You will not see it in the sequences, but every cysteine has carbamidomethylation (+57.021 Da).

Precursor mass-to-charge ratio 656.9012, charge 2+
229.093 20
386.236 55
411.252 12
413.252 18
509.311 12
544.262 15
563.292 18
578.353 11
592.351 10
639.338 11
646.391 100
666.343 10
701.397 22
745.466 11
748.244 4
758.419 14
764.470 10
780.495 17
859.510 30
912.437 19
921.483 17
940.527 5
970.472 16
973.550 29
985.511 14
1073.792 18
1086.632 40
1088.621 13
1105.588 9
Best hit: LILNNVLFPAAK [99%]
Calculated mass: 1311.7915 Da; Mass error: -2.7 ppm; Bond coverage: 7 of 11; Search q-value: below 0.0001; Residues whose order the peaks leave open: P9-K12
Interpreted peaks:
386.236	y4
646.391	y6
745.466	y7
859.510	y8
973.550	y9
1086.632	y10
780.495	b7
229.093	NN internal

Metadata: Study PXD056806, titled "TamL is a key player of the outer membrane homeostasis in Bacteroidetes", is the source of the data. Origin (species): Flavobacterium johnsoniae. The study asks what the TamA-like lipoprotein TamL does in the Bacteroidota Flavobacterium johnsoniae, using an IPTG-controlled TamL depletion strain. Cells were grown with IPTG (TamL expressed) or without it (TamL depleted), and outer membrane fractions and outer membrane vesicles were compared by label-free proteomics, with lipidomics and pull-downs as further analyses. Proteolytic enzyme: trypsin. Analysis was carried out on timsTOF Pro.